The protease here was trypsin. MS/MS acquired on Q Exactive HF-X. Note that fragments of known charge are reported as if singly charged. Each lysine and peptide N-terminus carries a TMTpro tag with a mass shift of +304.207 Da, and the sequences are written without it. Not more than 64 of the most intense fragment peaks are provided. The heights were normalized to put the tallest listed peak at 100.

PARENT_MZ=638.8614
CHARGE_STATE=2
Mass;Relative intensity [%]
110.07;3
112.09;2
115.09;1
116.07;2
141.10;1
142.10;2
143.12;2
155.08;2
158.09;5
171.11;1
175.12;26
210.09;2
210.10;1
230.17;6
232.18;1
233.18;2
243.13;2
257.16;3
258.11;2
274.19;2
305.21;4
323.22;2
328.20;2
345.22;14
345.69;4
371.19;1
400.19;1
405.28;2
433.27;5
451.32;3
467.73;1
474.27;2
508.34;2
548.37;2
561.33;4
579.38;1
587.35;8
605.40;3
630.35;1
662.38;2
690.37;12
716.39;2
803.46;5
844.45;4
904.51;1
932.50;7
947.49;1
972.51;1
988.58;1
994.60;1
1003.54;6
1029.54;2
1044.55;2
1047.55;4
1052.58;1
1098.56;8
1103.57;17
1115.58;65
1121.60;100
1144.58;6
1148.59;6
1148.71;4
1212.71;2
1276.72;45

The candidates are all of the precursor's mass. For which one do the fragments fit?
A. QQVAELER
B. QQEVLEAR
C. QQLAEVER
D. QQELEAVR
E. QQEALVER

D.

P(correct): 99%
Assignments: {"Imm-R-NH3": 112.09, "y_1-NH3": 158.09, "y_1": 175.12, "y_2-NH3": 257.16, "y_2": 274.19, "intact tag": 305.21, "y_3-NH3": 328.20, "y_3": 345.22, "int(QEL)": 371.19, "a_1": 405.28, "b_1": 433.27, "y_4": 474.27, "b_2": 561.33, "y_5": 587.35, "precursor-NH3²⁺": 630.35, "a_3": 662.38, "b_3": 690.37, "y_6": 716.39, "b_4": 803.46, "y_7": 844.45, "a_5": 904.51, "b_5": 932.50, "b_6": 1003.54, "precursor": 1276.72}